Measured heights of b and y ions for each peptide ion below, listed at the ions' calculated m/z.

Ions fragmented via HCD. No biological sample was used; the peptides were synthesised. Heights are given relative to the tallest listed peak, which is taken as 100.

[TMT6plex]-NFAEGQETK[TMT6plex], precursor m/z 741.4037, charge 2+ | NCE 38
<pre>
344.213 94 (b(1))
376.276 100 (y(1))
477.323 48 (y(2))
491.282 61 (b(2))
562.319 44 (b(3))
606.366 35 (y(3))
691.361 58 (b(4))
748.383 17 (b(5))
791.446 58 (y(5))
876.441 25 (b(6))
920.489 20 (y(6))
991.526 35 (y(7))
1005.484 17 (b(7))
</pre>

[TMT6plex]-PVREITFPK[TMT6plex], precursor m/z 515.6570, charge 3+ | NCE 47
<pre>
237.168 13 (y(2)^2)
291.700 21 (b(3)^2)
327.223 2 (b(1))
356.221 16 (b(4)^2)
376.276 61 (y(1))
412.763 4 (b(5)^2)
426.291 26 (b(2))
463.287 5 (b(6)^2)
473.328 100 (y(2))
536.821 1 (b(7)^2)
582.393 4 (b(3))
620.397 7 (y(3))
711.435 4 (b(4))
721.445 6 (y(4))
824.519 1 (b(5))
834.529 2 (y(5))
925.567 3 (b(6))
</pre>

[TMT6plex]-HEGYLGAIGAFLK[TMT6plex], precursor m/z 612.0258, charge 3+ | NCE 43
<pre>
184.118 1 (b(1)^2)
248.639 5 (b(2)^2)
277.150 28 (b(3)^2)
358.682 38 (b(4)^2)
367.229 25 (b(1))
376.276 95 (y(1))
415.224 22 (b(5)^2)
443.735 100 (b(6)^2)
479.253 20 (b(7)^2)
489.360 66 (y(2))
496.272 19 (b(2))
553.293 47 (b(3))
564.306 2 (b(9)^2)
636.428 36 (y(3))
707.465 13 (y(4))
716.357 61 (b(4))
764.487 41 (y(5))
829.441 12 (b(5))
877.571 4 (y(6))
886.462 34 (b(6))
957.499 26 (b(7))
1070.583 1 (b(8))
1127.605 1 (b(9))
</pre>

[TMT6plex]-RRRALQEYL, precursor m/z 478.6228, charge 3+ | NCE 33
<pre>
132.102 36 (y(1))
271.690 4 (b(2)^2)
295.165 16 (y(2))
349.740 6 (b(3)^2)
385.259 3 (b(4)^2)
386.271 3 (b(1))
441.801 3 (b(5)^2)
505.830 19 (b(6)^2)
524.799 3 (y(8)^2)
570.352 100 (b(7)^2)
651.883 30 (b(8)^2)
</pre>

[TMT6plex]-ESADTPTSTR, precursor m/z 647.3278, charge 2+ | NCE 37
<pre>
175.119 23 (y(1))
276.167 3 (y(2))
359.213 14 (b(1))
363.199 4 (y(3))
446.245 9 (b(2))
517.282 12 (b(3))
561.299 13 (y(5))
632.309 100 (b(4))
662.347 88 (y(6))
733.357 45 (b(5))
777.374 6 (y(7))
848.411 7 (y(8))
931.457 10 (b(7))
935.443 25 (y(9))
1018.489 6 (b(8))
</pre>

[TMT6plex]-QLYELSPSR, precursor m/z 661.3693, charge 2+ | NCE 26
<pre>
175.119 52 (y(1))
262.151 2 (y(2))
358.229 86 (b(1))
359.204 20 (y(3))
446.236 19 (y(4))
471.313 45 (b(2))
559.320 83 (y(5))
634.376 31 (b(3))
688.362 20 (y(6))
763.419 100 (b(4))
851.426 48 (y(7))
876.503 50 (b(5))
963.535 81 (b(6))
964.510 92 (y(8))
1147.620 21 (b(8))
</pre>

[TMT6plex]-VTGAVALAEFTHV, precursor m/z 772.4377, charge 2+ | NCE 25
<pre>
255.145 100 (y(2))
329.239 19 (b(1))
356.193 37 (y(3))
430.286 5 (b(2))
487.308 2 (b(3))
503.261 18 (y(4))
558.345 7 (b(4))
632.304 6 (y(5))
657.413 14 (b(5))
703.341 8 (y(6))
713.898 69 (b(12)^2)
728.450 21 (b(6))
816.425 3 (y(7))
841.534 21 (b(7))
887.462 4 (y(8))
912.572 16 (b(8))
986.531 1 (y(9))
1041.614 24 (b(9))
1114.589 2 (y(11))
1188.683 18 (b(10))
1215.637 6 (y(12))
1289.730 34 (b(11))
</pre>

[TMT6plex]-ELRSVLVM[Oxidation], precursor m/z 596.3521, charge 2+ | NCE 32
<pre>
166.053 27 (y(1))
265.122 15 (y(2))
358.219 7 (b(4)^2)
359.213 11 (b(1))
378.206 2 (y(3))
407.753 11 (b(5)^2)
464.295 52 (b(6)^2)
472.297 4 (b(2))
513.829 100 (b(7)^2)
628.398 2 (b(3))
715.430 1 (b(4))
720.407 1 (y(6))
814.498 5 (b(5))
833.491 6 (y(7))
927.582 18 (b(6))
1026.651 9 (b(7))
</pre>

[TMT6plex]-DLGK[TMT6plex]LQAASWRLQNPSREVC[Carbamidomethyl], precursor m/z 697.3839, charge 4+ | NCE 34
<pre>
179.048 100 (y(1))
278.117 12 (y(2))
345.197 72 (b(1))
374.176 8 (y(6)^2)
407.159 1 (y(3))
436.784 49 (b(4)^2)
458.281 14 (b(2))
493.326 34 (b(5)^2)
515.303 5 (b(3))
557.355 67 (b(6)^2)
562.335 31 (b(11)^3)
563.261 5 (y(4))
592.874 45 (b(7)^2)
600.029 4 (b(12)^3)
629.820 3 (y(10)^2)
642.716 30 (b(13)^3)
650.293 6 (y(5))
671.908 55 (b(9)^2)
680.730 69 (b(14)^3)
713.081 5 (b(15)^3)
722.859 3 (y(11)^2)
742.092 18 (b(16)^3)
747.345 50 (y(6))
764.948 9 (b(10)^2)
766.375 6 (y(12)^2)
777.085 16 (y(18)^3)
801.894 8 (y(13)^2)
814.779 40 (y(19)^3)
837.412 17 (y(14)^2)
861.388 19 (y(7))
901.442 11 (y(15)^2)
957.984 9 (y(16)^2)
989.447 6 (y(8))
1102.531 14 (y(9))
</pre>

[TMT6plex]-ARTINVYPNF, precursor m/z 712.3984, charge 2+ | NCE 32
<pre>
166.086 4 (y(1))
280.129 19 (y(2))
301.207 2 (b(1))
377.182 76 (y(3))
393.245 20 (b(5)^2)
442.779 46 (b(6)^2)
457.308 3 (b(2))
524.311 79 (b(7)^2)
540.245 12 (y(4))
558.356 2 (b(3))
572.837 20 (b(8)^2)
629.859 39 (b(9)^2)
785.483 25 (b(5))
884.552 57 (b(6))
1047.615 100 (b(7))
1258.711 4 (b(9))
</pre>

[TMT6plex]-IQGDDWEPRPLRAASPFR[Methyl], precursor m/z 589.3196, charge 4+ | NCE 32
<pre>
189.135 8 (y(1))
217.132 1 (y(3)^2)
343.254 5 (b(1))
427.923 72 (y(11)^3)
433.256 3 (y(3))
470.937 1 (y(12)^3)
471.313 3 (b(2))
514.804 5 (y(9)^2)
520.288 2 (y(4))
532.963 100 (y(13)^3)
564.972 5 (b(12)^3)
571.306 32 (y(14)^3)
588.651 2 (b(13)^3)
591.325 2 (y(5))
641.381 4 (y(11)^2)
643.361 15 (b(4))
662.362 3 (y(6))
671.341 4 (y(17)^3)
722.715 4 (b(17)^3)
758.388 36 (b(5))
944.468 4 (b(6))
1073.510 8 (b(7))
</pre>

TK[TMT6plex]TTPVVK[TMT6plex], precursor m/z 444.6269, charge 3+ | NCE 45
<pre>
376.276 87 (y(1))
459.313 70 (b(2))
475.344 100 (y(2))
560.361 18 (b(3))
574.413 37 (y(3))
661.408 4 (b(4))
671.465 24 (y(4))
</pre>

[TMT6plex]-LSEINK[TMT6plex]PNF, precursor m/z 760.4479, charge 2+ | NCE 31
<pre>
280.129 5 (y(2))
343.254 35 (b(1))
377.182 13 (y(3))
430.286 14 (b(2))
559.329 38 (b(3))
572.361 100 (b(6)^2)
672.413 20 (b(4))
677.908 42 (b(8)^2)
734.440 18 (y(4))
786.456 26 (b(5))
848.483 28 (y(5))
961.567 28 (y(6))
1090.609 14 (y(7))
1143.714 23 (b(6))
1177.641 54 (y(8))
</pre>

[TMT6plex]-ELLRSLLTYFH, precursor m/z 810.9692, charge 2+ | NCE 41
<pre>
156.077 100 (y(1))
303.145 18 (y(2))
359.213 13 (b(1))
414.761 4 (b(5)^2)
471.303 3 (b(6)^2)
472.297 9 (b(2))
527.845 7 (b(7)^2)
578.369 12 (b(8)^2)
585.381 9 (b(3))
659.900 9 (b(9)^2)
741.482 5 (b(4))
828.514 3 (b(5))
941.598 3 (b(6))
1155.730 5 (b(8))
1262.726 4 (y(10))
1318.793 3 (b(9))
1465.862 3 (b(10))
</pre>